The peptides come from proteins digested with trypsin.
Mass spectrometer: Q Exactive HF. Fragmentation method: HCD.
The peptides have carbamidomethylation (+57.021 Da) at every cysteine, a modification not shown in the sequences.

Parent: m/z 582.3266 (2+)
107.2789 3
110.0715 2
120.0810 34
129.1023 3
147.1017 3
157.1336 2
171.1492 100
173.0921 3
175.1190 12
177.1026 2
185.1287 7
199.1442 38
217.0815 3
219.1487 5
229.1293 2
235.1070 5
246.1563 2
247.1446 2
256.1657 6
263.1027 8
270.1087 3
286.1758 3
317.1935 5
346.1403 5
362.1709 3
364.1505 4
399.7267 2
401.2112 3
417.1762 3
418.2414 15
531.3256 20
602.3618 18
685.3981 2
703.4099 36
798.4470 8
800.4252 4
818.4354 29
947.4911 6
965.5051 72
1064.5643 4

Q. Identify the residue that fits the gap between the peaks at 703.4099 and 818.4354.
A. The separation is 115.0255, consistent with aspartate (D) at residue mass 115.0269.

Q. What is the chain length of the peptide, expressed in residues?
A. Length: 11 residues.

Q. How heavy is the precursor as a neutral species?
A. Computed: 1162.639 Da. Method: (m/z − 1.00728) × 2.

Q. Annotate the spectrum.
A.
- 171.1492: a2+
- 965.5051: y9+
- 199.1442: b2+
- 703.4099: y7+
- 120.0810: imm. F
- 818.4354: y8+
- 531.3256: y5+
- 602.3618: y6+
- 418.2414: y4+
- 175.1190: y1+
- 263.1027: internal-FD
- 185.1287: internal-AL
- 947.4911: y9-H2O+
- 219.1487: internal-VF-CO
- 235.1070: internal-FD-CO
- 346.1403: internal-FDT-H2O
- 317.1935: y3+
- 800.4252: y8-H2O+
- 1064.5643: y10+
- 364.1505: internal-FDT
- 173.0921: internal-TA
- 401.2112: y4-NH3+
- 286.1758: internal-TAL
- 217.0815: internal-DT
- 362.1709: internal-VFD
- 246.1563: y2+
- 247.1446: internal-VF
- 685.3981: y7-H2O+
- 157.1336: internal-AL-CO
- 229.1293: y2-NH3+

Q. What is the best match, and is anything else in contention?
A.
* VVFDTALTAAR (prob. 99%)

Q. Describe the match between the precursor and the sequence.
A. theoretical_mz=582.3246; error=+3.5 ppm.